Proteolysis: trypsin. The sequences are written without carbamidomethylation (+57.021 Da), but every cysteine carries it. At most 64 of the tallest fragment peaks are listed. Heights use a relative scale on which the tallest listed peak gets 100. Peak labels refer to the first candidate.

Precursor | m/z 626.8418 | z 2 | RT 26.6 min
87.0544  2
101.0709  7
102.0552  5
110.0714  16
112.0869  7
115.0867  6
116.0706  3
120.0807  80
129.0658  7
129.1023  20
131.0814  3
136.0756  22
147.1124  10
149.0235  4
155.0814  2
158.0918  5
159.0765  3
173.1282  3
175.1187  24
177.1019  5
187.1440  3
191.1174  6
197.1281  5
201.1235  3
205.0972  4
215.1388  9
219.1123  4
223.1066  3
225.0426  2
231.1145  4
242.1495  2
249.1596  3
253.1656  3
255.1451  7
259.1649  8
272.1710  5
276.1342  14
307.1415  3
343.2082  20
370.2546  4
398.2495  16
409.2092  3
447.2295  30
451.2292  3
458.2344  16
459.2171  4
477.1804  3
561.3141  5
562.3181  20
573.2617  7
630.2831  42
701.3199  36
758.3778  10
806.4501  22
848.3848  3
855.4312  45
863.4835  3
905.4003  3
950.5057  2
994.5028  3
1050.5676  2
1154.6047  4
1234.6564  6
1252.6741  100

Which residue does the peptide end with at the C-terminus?
Arginine, symbol R.

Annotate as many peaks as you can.
- 175.1187: y1 +R
- 447.2295: y4 +GSQ
- 758.3778: y7 +PVD
- 855.4312: y8 +P
- 129.0658: b2 +AG
- 242.1495: b3 +L
- 398.2495: b4 +R
- 806.4501: b8
- 950.5057: b10 +GS
- 158.0918: y1-NH3
- 994.5028: y9-NH3
- 101.0709: a2
- 370.2546: a4
- 1252.6741: prec
- 409.2092: int(PPVD)
- 112.0869: immonium R-NH3

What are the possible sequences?
AGLRPPVDGSQR, 0.99

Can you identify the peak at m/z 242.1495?
The signal at m/z 242.1495 corresponds to b3, namely the first 3 residues (AGL), charge 1+.

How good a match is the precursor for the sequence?
m/z (calc) = 626.8415; error = +0.5 ppm.

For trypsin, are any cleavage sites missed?
Count: 0.